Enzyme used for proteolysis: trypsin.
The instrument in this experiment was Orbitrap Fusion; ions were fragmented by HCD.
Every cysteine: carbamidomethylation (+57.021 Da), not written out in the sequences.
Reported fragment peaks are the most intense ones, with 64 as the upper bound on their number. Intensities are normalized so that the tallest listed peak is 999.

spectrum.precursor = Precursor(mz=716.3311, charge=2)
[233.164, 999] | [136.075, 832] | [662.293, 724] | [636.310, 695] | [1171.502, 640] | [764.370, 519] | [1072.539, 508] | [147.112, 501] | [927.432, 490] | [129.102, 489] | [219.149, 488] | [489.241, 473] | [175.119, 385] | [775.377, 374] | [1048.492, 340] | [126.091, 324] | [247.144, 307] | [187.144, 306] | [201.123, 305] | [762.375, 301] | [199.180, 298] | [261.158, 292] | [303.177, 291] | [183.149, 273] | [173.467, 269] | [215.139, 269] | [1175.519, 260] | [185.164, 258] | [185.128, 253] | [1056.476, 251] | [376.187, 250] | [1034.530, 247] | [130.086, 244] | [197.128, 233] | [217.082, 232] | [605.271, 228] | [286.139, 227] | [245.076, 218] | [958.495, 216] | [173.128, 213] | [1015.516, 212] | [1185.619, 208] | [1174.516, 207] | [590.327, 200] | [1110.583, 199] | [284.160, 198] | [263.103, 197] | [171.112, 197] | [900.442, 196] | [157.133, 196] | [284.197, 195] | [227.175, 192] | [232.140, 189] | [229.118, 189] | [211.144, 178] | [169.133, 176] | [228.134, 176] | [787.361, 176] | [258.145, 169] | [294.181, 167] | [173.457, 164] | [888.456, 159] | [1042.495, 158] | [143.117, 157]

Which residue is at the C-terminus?
Residue: arginine (R).

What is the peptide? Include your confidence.
LFDEYQFGEAGR 0.99

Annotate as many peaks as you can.
- 175.119: y1
- 232.140: y2
- 303.177: y3
- 489.241: y5
- 636.310: y6
- 764.370: y7
- 927.432: y8
- 1056.476: y9
- 1171.502: y10
- 261.158: b2
- 376.187: b3
- 233.164: a2
- 136.075: imm. Y

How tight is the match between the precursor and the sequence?
That is an error of +0.7 ppm, since the calculated m/z is 716.3306.

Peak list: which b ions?
b2 and b3.